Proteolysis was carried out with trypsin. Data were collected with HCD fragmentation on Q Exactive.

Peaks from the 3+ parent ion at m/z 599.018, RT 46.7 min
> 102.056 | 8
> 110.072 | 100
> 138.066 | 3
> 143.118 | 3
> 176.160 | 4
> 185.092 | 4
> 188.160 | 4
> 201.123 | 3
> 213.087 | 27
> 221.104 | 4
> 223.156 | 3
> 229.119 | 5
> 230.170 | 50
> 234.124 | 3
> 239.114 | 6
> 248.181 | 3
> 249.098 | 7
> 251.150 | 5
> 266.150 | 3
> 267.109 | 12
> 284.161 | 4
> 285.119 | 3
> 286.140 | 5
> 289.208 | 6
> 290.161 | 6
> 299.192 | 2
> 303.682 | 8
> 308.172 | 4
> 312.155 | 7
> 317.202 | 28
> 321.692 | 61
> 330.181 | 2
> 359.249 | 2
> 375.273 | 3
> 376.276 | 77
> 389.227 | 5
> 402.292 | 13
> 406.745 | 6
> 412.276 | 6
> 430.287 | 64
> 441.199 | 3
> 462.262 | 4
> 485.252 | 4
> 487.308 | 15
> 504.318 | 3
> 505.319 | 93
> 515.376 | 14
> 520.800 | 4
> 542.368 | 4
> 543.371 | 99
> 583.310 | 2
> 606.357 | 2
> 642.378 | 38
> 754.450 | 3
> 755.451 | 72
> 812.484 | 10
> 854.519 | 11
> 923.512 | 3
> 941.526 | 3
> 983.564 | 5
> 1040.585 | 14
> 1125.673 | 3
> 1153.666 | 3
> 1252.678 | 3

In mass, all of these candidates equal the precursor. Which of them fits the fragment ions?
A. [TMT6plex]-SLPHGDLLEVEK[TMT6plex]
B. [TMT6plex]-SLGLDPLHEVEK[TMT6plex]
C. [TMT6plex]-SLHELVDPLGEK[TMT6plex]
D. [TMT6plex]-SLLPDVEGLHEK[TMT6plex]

The answer is D.

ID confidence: 99%
Peak annotations:
376.276  y(1)
505.319  y(2)
642.378  y(3)
321.692  y(3)^2
812.484  y(5)
406.745  y(5)^2
941.526  y(6)
520.800  y(7)^2
1252.678  y(9)
317.202  b(1)
430.287  b(2)
543.371  b(3)
755.451  b(5)
854.519  b(6)
983.564  b(7)
1040.585  b(8)
1153.666  b(9)
359.249  y(1)-NH3
487.308  y(2)-H2O
923.512  y(6)-H2O
462.262  y(6)-H2O^2
412.276  b(2)-H2O
289.208  a(1)
402.292  a(2)
515.376  a(3)
1125.673  a(9)
185.092  int PD-CO
201.123  int VE-CO
213.087  int PD
223.156  int LH-CO
229.119  int VE
239.114  int HE-CO
249.098  int HE-H2O
251.150  int LH
267.109  int HE
286.140  int VEG
308.172  int GLH
312.155  int PDV
441.199  int PDVE
102.056  imm E
110.072  imm H
230.170  tag ion